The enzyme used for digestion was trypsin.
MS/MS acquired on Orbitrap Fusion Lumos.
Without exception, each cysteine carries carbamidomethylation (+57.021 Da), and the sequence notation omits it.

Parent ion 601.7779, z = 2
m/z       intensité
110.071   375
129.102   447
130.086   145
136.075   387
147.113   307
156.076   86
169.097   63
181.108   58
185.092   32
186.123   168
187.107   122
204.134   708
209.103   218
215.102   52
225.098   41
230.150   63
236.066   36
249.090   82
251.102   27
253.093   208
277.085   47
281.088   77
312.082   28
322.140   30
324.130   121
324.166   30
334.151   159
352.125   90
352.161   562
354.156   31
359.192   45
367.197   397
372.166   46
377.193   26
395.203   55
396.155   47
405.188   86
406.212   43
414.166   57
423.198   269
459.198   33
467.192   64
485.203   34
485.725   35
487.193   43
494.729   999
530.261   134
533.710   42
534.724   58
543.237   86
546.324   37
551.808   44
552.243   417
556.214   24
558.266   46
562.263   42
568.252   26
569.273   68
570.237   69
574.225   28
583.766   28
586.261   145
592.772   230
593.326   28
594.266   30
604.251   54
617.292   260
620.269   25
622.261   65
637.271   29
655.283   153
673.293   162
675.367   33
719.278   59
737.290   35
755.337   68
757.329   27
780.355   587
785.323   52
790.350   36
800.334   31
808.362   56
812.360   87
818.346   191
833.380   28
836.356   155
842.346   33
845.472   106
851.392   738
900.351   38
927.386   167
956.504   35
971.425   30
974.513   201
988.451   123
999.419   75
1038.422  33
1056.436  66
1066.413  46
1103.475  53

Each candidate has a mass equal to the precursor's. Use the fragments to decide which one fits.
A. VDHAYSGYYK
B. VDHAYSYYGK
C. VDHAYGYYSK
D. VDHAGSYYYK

B, peptide VDHAYSYYGK.

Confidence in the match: almost certain, 99%
Identified fragments: 110.071: immonium H | 129.102: y1-H2O | 130.086: y1-NH3 | 136.075: immonium Y | 147.113: y1 | 181.108: internal HA-CO | 186.123: y2-H2O | 187.107: a2 | 204.134: y2 | 209.103: internal HA | 215.102: b2 | 225.098: internal DH-CO | 251.102: internal YS | 253.093: internal DH | 322.140: internal AYS | 324.130: internal DHA | 324.166: a3 | 334.151: b3-H2O | 352.161: b3 | 367.197: y3 | 372.166: internal HAY | 395.203: a4 | 396.155: internal YSY-H2O | 405.188: b4-H2O | 414.166: internal YSY | 423.198: b4 | 459.198: internal HAYS | 485.203: internal AYSY | 485.725: y8-H2O 2+ | 487.193: internal DHAY | 494.729: y8 2+ | 530.261: y4 | 543.237: y9-H2O 2+ | 552.243: y9 2+ | 558.266: a5 | 568.252: b5-H2O | 586.261: b5 | 592.772: precursor-H2O 2+ | 617.292: y5 | 655.283: b6-H2O | 673.293: b6 | 780.355: y6 | 808.362: a7 | 818.346: b7-H2O | 833.380: y7-H2O | 836.356: b7 | 851.392: y7 | 971.425: y8-NH3 | 988.451: y8 | 999.419: b8 | 1038.422: b9-H2O | 1056.436: b9 | 1103.475: y9
Further peaks fit a co-eluting peptide: M(+15.99)EDGGEYCVK (2+), giving 277.085: b2 | 406.212: y3 | 569.273: y4 | 755.337: y6 | 812.360: y7 | 927.386: y8